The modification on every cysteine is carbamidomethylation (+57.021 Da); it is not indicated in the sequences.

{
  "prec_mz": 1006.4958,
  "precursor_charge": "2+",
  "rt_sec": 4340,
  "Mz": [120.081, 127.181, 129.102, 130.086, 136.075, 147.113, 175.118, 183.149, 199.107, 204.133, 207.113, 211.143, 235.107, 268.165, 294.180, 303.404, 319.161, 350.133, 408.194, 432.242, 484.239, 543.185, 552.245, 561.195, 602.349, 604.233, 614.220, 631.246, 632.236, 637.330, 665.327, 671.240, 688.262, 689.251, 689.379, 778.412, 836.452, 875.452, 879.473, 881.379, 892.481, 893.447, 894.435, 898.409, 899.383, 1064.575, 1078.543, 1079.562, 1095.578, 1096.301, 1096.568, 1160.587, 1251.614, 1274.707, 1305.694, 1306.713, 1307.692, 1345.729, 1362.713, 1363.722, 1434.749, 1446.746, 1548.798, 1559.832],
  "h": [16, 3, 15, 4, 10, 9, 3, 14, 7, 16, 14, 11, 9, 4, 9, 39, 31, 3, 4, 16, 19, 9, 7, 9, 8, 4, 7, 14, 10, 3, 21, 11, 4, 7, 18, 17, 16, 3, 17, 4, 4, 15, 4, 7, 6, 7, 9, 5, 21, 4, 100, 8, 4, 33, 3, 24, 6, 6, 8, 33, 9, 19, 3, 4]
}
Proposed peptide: SFDNGGAGPIPYFSGIIN[Deamidated]GK (prob. 0.99)
PTMs: deamidation on N18; Elemental formula: C92H134N22O29; Theoretical neutral mass: 2010.9687 Da; Precursor mass error: +4.1 ppm; Share of listed intensity explained: 61%; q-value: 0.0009; Observed mass: 2010.977 Da; Residues the ladder does not order: S1-F2, P9-I10, P11-Y12, G15-I16
Interpreted peaks: y10 1096.57; y13 1363.72; y3 319.16; y12 1306.71; internal PYFSGI 665.33; y7 689.38; y2 204.13; y8 836.45; y4 432.24; imm. F 120.08; y1-H2O 129.10; internal PI-CO 183.15; b7-H2O 631.25; a2 207.11; internal PI 211.14; b7-NH3 632.24; imm. Y 136.08; y14 1434.75; y10-H2O 1078.54; b2 235.11; b6-NH3 561.20; y1 147.11; y6 602.35; b8-NH3 689.25; b10-H2O 898.41; internal PYFSG 552.25; b10-NH3 899.38; y13-H2O 1345.73; b8-H2O 688.26; y1-NH3 130.09; internal GPI 268.17; b3 350.13; y16 1548.80

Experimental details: Digestion enzyme: trypsin. Note that fragmentation was by HCD.